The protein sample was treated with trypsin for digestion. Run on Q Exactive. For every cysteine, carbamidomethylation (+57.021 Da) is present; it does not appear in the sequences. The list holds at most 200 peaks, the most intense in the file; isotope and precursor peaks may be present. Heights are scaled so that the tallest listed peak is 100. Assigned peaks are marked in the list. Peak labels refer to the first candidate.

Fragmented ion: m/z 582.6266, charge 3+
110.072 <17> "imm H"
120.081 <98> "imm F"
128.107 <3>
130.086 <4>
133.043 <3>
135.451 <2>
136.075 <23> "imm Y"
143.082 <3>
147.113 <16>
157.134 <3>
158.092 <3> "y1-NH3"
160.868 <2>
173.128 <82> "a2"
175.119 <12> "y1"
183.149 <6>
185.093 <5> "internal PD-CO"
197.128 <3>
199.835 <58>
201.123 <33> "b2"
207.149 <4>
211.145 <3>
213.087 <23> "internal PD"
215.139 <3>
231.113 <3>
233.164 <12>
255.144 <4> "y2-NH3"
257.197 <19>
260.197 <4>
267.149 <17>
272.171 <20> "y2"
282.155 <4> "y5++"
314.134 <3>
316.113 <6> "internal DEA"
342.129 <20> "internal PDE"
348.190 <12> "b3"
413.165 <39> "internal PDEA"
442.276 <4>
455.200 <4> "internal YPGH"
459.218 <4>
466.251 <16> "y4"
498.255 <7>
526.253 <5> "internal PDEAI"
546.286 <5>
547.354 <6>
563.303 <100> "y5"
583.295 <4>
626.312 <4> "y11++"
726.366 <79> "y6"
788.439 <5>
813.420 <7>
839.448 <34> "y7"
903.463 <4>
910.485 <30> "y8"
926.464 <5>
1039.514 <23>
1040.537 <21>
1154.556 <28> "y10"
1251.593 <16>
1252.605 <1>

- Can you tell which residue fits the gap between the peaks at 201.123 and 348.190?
  The peaks are 147.067 apart, matching phenylalanine (F) with residue mass 147.068.

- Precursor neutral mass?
  The expression (m/z − 1.00728) × 3 evaluates to 1744.858 Da.

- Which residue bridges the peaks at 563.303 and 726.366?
  Observed 163.063, residue mass 163.063, matched to tyrosine (Y).

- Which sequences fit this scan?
  SLFFPDEAIYPGHPR
Estimated confidence: secure

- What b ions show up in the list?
  b2 and b3.

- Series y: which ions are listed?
  y1, y2, y4, y5, y6, y7, y8, y10 and y11.